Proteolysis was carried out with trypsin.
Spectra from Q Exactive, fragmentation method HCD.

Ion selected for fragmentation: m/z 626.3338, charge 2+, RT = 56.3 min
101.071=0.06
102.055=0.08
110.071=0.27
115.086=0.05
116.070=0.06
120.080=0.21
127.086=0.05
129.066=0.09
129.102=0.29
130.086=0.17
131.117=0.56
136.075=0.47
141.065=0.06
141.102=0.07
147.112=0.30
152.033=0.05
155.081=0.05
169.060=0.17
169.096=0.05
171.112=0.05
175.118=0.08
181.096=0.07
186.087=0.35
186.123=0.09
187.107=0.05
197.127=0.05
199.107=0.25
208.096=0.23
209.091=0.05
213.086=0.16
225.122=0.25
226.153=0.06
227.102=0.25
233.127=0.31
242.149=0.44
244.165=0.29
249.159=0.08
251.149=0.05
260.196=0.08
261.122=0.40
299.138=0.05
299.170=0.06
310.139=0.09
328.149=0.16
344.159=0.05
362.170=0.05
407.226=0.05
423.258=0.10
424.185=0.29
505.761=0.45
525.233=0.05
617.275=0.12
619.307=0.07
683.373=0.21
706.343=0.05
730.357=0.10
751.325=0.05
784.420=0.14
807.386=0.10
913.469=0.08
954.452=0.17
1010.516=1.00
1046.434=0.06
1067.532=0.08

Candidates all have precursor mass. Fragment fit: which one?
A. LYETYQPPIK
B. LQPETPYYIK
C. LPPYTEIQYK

B, namely LQPETPYYIK. b and y ion matches: 2 for A, 9 for B and 1 for C.

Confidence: near certain
Labelled peaks:
| m/z | ion |
|---|---|
| 101.071 | imm(Q) |
| 102.055 | imm(E) |
| 129.102 | y1-H2O |
| 130.086 | y1-NH3 |
| 136.075 | imm(Y) |
| 147.112 | y1 |
| 225.122 | b2-NH3 |
| 242.149 | b2 |
| 260.196 | y2 |
| 310.139 | int. PET-H2O |
| 328.149 | int. PET |
| 344.159 | int. TPY-H2O |
| 362.170 | int. TPY |
| 423.258 | y3 |
| 424.185 | int. PYY |
| 505.761 | y8^2 |
| 525.233 | int. TPYY |
| 683.373 | y5 |
| 751.325 | int. PETPYY |
| 784.420 | y6 |
| 913.469 | y7 |
| 1010.516 | y8 |